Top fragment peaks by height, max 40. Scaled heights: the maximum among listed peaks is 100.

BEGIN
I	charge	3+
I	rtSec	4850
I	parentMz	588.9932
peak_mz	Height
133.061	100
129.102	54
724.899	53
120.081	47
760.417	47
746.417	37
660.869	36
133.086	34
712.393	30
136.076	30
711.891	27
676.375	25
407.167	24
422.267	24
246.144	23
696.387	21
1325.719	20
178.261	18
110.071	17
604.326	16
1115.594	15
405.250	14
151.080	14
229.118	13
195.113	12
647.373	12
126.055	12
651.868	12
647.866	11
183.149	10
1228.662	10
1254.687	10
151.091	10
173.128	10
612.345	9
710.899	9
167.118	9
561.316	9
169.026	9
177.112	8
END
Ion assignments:
120.081: immonium F
133.061: y1
167.118: a2
195.113: b2
229.118: y2-NH3
246.144: y2
405.250: b4
604.326: b11++
651.868: b12-H2O++
660.869: b12++
696.387: b13++
724.899: b14++
760.417: b15++
Sequence: PPPLPTRVDFSLAGALN
Confidence: high
PTMs: none; Mass error: +0.4 ppm; Share of listed intensity explained: 45%; Cleavages seen: 8 of 16; Precursor neutral mass: 1763.958 Da

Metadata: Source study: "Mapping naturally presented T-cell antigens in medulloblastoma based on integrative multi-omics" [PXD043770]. The sample material stems from Homo sapiens. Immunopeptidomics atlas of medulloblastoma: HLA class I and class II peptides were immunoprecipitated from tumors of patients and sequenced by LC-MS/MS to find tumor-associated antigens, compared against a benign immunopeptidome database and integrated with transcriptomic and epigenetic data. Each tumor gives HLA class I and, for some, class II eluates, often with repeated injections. Digestion protocol: none (no protease). MS instrument: Orbitrap Fusion Lumos | fragmentation: HCD.